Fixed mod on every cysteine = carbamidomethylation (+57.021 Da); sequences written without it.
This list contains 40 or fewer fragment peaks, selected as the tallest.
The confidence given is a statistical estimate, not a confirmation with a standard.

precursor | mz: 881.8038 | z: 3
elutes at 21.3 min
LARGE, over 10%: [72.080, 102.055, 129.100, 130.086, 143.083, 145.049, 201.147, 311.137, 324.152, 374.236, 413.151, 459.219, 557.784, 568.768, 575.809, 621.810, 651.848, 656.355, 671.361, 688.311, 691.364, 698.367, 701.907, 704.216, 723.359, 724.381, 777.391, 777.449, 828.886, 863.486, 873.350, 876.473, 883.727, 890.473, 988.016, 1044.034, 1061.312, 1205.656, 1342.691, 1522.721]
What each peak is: [(72.080, "imm V"), (876.473, "b_16²⁺"), (671.361, "b_6"), (102.055, "imm E"), (557.784, "b_10²⁺"), (651.848, "y_11²⁺"), (621.810, "b_11²⁺"), (1205.656, "y_10"), (1044.034, "y_18²⁺")]
Suggested sequence: KISDINSEVQQVPLAESLKPEYR
Estimated probability: 90%
Modified residues: none
Calculated mass: 2642.3915 Da
Precursor error: -0.7 ppm
Matched intensity: 23%
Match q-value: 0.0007
Protein match: Sperm equatorial segment protein 1 (SPESP1, A0A9L0RL64)
Location: 228-250
Order not fixed by the main ion series: K1-I5, S7-Q10, L14-E16, S17-R23

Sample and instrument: Sample origin: Equus caballus. Proteolysis: trypsin. The fragments were produced by CID.